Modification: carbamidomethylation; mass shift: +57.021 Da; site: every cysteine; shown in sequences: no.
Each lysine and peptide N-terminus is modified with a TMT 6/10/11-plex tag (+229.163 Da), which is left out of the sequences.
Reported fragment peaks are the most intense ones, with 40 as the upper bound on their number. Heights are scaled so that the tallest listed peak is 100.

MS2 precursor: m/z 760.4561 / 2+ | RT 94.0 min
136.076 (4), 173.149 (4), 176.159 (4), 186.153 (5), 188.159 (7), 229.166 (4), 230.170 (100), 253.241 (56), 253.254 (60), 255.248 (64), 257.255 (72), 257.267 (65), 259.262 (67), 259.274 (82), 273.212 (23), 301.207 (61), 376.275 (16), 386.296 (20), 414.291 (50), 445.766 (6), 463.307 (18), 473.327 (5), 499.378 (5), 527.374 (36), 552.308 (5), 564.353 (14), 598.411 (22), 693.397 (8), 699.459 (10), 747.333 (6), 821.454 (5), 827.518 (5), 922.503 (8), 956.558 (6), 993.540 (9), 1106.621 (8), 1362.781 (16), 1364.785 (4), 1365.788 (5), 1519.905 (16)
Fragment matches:
376.28: y1
463.31: y2
564.35: y3
693.40: y4
821.45: y5
922.50: y6
993.54: y7
1106.62: y8
301.21: b1
414.29: b2
527.37: b3
598.41: b4
699.46: b5
827.52: b6
956.56: b7
273.21: a1
386.30: a2
499.38: a3
1519.91: prec
230.17: cleaved tag
Matches:
* AILATQETSK (confident)
PTMs: only the fixed ones
Calculated mass: 1518.9023 Da
Precursor mass error: -3.1 ppm
Explained intensity: 45%
Bonds covered: 9 of 9
Protein's organism: Mytilus galloprovincialis

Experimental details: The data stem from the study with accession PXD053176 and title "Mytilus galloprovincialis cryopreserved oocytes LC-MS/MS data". Sample: Mytilus galloprovincialis. Sample details: material: oocytes; multiplexed conditions: seawater control, DMSO 1.5 M, ethylene glycol 1.5 M, each cryoprotectant with flash freezing or monitored slow freezing; fraction: 5. Digest: trypsin. Instrument of acquisition: LTQ Orbitrap Elite.